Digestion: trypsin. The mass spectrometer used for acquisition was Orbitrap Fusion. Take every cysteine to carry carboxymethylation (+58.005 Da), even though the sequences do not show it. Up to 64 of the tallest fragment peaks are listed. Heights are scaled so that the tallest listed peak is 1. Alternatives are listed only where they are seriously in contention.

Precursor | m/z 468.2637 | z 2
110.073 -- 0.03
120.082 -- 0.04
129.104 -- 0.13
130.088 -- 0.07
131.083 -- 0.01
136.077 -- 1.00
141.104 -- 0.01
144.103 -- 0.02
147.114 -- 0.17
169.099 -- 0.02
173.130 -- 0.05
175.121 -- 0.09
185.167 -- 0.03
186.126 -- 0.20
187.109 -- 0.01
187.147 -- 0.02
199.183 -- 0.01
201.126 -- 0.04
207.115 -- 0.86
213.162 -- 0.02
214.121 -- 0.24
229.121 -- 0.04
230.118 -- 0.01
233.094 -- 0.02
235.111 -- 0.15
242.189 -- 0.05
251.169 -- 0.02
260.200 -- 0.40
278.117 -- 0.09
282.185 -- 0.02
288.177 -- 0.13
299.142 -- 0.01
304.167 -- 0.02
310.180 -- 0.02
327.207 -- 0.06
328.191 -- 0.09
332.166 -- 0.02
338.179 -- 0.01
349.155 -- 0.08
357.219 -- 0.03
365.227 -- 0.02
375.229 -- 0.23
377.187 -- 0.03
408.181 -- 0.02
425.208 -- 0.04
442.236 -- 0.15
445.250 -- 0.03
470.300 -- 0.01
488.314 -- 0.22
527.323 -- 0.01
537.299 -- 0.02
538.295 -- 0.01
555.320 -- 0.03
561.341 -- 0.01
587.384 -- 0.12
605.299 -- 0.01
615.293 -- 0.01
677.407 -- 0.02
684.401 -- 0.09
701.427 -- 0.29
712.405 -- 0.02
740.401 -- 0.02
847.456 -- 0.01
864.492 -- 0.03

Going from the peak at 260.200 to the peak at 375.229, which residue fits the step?
The separation is 115.029, consistent with aspartate (D) at residue mass 115.027.

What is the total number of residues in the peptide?
8 residues.

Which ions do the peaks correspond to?
129.104 [y1-H2O+] | 130.088 [y1-NH3+] | 136.077 [immonium Y] | 147.114 [y1+] | 185.167 [internal VI-CO] | 186.126 [internal NV-CO] | 201.126 [internal ID-CO] | 207.115 [a2+] | 213.162 [internal VI] | 214.121 [internal NV] | 229.121 [internal ID] | 235.111 [b2+] | 242.189 [y2-H2O+] | 260.200 [y2+] | 278.117 [internal YN] | 327.207 [internal NVI] | 328.191 [internal VID] | 349.155 [b3+] | 357.219 [y3-H2O+] | 375.229 [y3+] | 377.187 [internal YNV] | 442.236 [internal NVID] | 470.300 [y4-H2O+] | 488.314 [y4+] | 587.384 [y5+] | 684.401 [y6-NH3+] | 701.427 [y6+] | 864.492 [y7+]

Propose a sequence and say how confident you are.
1) AYNVIDLK: 0.99

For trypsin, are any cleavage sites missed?
There are none.

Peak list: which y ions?
y1, y2, y3, y4, y5, y6 and y7.

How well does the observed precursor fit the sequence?
The calculated m/z comes out at 468.2635, for an error of +0.5 ppm.

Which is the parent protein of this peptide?
C4a anaphylatoxin (A0A8D1JAI8), residues 1380 to 1387; it is shared, with other genes numbering 38.